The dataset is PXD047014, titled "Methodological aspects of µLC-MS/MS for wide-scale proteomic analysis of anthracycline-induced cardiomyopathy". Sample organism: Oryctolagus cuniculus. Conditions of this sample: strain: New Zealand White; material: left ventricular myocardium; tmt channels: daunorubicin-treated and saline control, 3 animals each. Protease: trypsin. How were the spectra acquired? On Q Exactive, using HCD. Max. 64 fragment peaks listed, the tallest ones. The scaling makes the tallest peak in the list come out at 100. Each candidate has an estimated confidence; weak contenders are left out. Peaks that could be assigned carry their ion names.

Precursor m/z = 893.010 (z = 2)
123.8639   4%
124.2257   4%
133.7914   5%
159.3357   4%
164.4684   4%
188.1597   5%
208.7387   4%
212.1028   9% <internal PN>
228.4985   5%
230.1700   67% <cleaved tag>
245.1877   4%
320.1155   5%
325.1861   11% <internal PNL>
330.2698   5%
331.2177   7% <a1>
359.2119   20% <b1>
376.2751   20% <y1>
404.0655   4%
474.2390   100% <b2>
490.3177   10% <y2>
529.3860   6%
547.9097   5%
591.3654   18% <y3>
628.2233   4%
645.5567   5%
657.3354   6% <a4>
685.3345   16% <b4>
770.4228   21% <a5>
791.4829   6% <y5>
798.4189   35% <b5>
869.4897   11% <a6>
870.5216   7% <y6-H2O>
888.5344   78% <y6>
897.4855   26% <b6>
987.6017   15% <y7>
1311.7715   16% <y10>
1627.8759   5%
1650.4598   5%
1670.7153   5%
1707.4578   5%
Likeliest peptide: (tmt)-EDPNLVPSITNK(tmt) - 99%
Elemental formula: C73[13C]8H135N17[15N]2O25 | Matched intensity: 84% | Bond coverage: 9 of 11 | Stretches of unproven order: P3-N4, S8-I9